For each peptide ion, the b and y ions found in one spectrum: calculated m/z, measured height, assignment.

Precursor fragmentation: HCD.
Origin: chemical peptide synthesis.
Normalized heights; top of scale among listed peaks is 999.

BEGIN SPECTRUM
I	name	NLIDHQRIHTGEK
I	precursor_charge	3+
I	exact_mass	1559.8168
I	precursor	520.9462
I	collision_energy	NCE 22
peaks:
mz:147.113 ab:37 y1
mz:228.134 ab:162 b2
mz:341.218 ab:40 b3
mz:420.738 ab:20 y7++
mz:456.245 ab:28 b4
mz:484.767 ab:21 y8++
mz:495.778 ab:22 b8++
mz:553.297 ab:118 y9++
mz:610.810 ab:228 y10++
mz:667.352 ab:999 y11++
mz:707.863 ab:48 b12++
mz:723.894 ab:32 y12++
END SPECTRUM

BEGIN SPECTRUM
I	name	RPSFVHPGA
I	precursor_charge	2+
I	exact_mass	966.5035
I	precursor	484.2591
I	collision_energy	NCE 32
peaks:
mz:147.076 ab:11 y2
mz:244.129 ab:964 y3
mz:362.698 ab:132 b6++
mz:381.188 ab:15 y4
mz:411.224 ab:28 b7++
mz:439.735 ab:62 b8++
mz:488.262 ab:22 b4
mz:587.330 ab:206 b5
mz:724.389 ab:999 b6
mz:811.410 ab:28 y8
END SPECTRUM

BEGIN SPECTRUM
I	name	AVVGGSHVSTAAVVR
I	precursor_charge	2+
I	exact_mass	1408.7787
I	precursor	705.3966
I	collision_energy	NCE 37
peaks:
mz:171.113 ab:405 b2
mz:175.119 ab:197 y1
mz:270.181 ab:40 b3
mz:274.187 ab:50 y2
mz:327.203 ab:19 b4
mz:373.256 ab:37 y3
mz:384.224 ab:25 b5
mz:444.293 ab:45 y4
mz:470.272 ab:220 y9++
mz:471.256 ab:18 b6
mz:513.788 ab:47 y10++
mz:515.330 ab:91 y5
mz:519.272 ab:18 b12++
mz:542.299 ab:50 y11++
mz:570.810 ab:239 y12++
mz:608.315 ab:93 b7
mz:616.378 ab:145 y6
mz:620.344 ab:270 y13++
mz:669.878 ab:41 y14++
mz:703.410 ab:999 y7
mz:707.383 ab:48 b8
mz:802.478 ab:613 y8
mz:939.537 ab:216 y9
mz:966.500 ab:49 b11
mz:1026.569 ab:106 y10
mz:1037.537 ab:32 b12
mz:1083.591 ab:142 y11
mz:1140.612 ab:507 y12
mz:1239.680 ab:214 y13
END SPECTRUM

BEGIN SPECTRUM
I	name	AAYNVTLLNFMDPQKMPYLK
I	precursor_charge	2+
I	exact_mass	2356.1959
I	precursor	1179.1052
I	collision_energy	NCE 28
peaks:
mz:143.081 ab:24 b2
mz:147.113 ab:25 y1
mz:260.197 ab:53 y2
mz:306.145 ab:44 b3
mz:420.188 ab:148 b4
mz:519.256 ab:220 b5
mz:520.313 ab:723 y4
mz:620.304 ab:141 b6
mz:651.353 ab:229 y5
mz:733.388 ab:249 b7
mz:779.448 ab:104 y6
mz:846.472 ab:226 b8
mz:919.981 ab:111 y15++
mz:960.515 ab:96 b9
mz:969.515 ab:92 y16++
mz:1004.560 ab:999 y8
mz:1026.536 ab:105 y17++
mz:1106.052 ab:48 b19++
mz:1107.583 ab:59 b10
mz:1108.068 ab:127 y18++
mz:1119.587 ab:203 y9
mz:1143.587 ab:33 y19++
mz:1238.624 ab:45 b11
mz:1250.627 ab:142 y10
mz:1353.651 ab:151 b12
mz:1397.696 ab:131 y11
mz:1511.739 ab:305 y12
mz:1624.823 ab:148 y13
mz:1837.898 ab:42 b16
mz:1838.954 ab:41 y15
END SPECTRUM

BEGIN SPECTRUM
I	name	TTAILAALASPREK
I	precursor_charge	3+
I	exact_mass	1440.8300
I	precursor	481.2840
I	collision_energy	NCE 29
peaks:
mz:147.113 ab:142 y1
mz:203.103 ab:340 b2
mz:274.140 ab:70 b3
mz:344.193 ab:48 y6++
mz:387.224 ab:24 b4
mz:400.735 ab:50 y7++
mz:436.253 ab:129 y8++
mz:471.772 ab:249 y9++
mz:528.314 ab:571 y10++
mz:529.309 ab:211 y4
mz:583.848 ab:93 b12++
mz:584.856 ab:345 y11++
mz:616.341 ab:297 y5
mz:620.375 ab:999 y12++
mz:670.898 ab:181 y13++
mz:687.378 ab:388 y6
mz:800.462 ab:181 y7
mz:871.500 ab:165 y8
mz:942.537 ab:105 y9
mz:1055.621 ab:58 y10
END SPECTRUM

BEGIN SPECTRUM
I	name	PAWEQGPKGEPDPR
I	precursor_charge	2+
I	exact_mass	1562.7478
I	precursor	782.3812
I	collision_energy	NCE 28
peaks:
mz:169.097 ab:13 b2
mz:175.119 ab:31 y1
mz:272.172 ab:999 y2
mz:355.176 ab:14 b3
mz:605.297 ab:14 y11++
mz:669.299 ab:18 b6
mz:698.336 ab:19 y12++
mz:894.447 ab:24 b8
mz:895.463 ab:15 y8
mz:952.485 ab:27 y9
mz:1080.511 ab:75 b10
mz:1292.591 ab:619 b12
END SPECTRUM

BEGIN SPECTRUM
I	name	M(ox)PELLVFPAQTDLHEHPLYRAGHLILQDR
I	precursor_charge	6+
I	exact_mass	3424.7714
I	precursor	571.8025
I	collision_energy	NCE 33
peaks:
mz:175.119 ab:607 y1
mz:245.095 ab:252 b2
mz:266.148 ab:72 y4++
mz:290.146 ab:66 y2
mz:374.138 ab:232 b3
mz:418.204 ab:205 y3
mz:487.222 ab:645 b4
mz:517.963 ab:260 y13+++
mz:531.289 ab:639 y4
mz:563.650 ab:145 y14+++
mz:600.306 ab:944 b5
mz:644.373 ab:261 y5
mz:652.350 ab:303 y16+++
mz:671.373 ab:189 y11++
mz:690.045 ab:225 y17+++
mz:699.375 ab:816 b6
mz:728.387 ab:180 y18+++
mz:757.457 ab:64 y6
mz:762.070 ab:467 y19+++
mz:776.441 ab:999 y13++
mz:804.756 ab:204 y20+++
mz:828.435 ab:473 y21+++
mz:844.971 ab:388 y14++
mz:846.443 ab:129 b7
mz:909.492 ab:235 y15++
mz:978.022 ab:130 y16++
mz:1142.591 ab:61 b10
mz:1142.601 ab:61 y19++
END SPECTRUM

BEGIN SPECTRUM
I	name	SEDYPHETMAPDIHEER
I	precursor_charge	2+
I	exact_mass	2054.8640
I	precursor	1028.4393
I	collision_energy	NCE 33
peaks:
mz:175.119 ab:182 y1
mz:217.082 ab:292 b2
mz:304.162 ab:304 y2
mz:332.109 ab:775 b3
mz:570.263 ab:163 y4
mz:683.347 ab:771 y5
mz:729.284 ab:161 b6
mz:732.830 ab:378 y12++
mz:781.357 ab:999 y13++
mz:858.326 ab:319 b7
mz:862.888 ab:245 y14++
mz:895.427 ab:873 y7
mz:920.402 ab:153 y15++
mz:959.374 ab:292 b8
mz:966.464 ab:541 y8
mz:1097.504 ab:371 y9
mz:1161.452 ab:390 b10
mz:1198.552 ab:799 y10
mz:1327.595 ab:612 y11
mz:1464.654 ab:298 y12
mz:1561.706 ab:297 y13
END SPECTRUM

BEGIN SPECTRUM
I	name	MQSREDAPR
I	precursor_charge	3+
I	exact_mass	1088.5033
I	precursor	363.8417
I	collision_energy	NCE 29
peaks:
mz:175.119 ab:999 y1
mz:272.172 ab:121 y2
mz:343.209 ab:349 y3
mz:372.193 ab:57 y6++
mz:415.709 ab:327 y7++
mz:479.739 ab:452 y8++
END SPECTRUM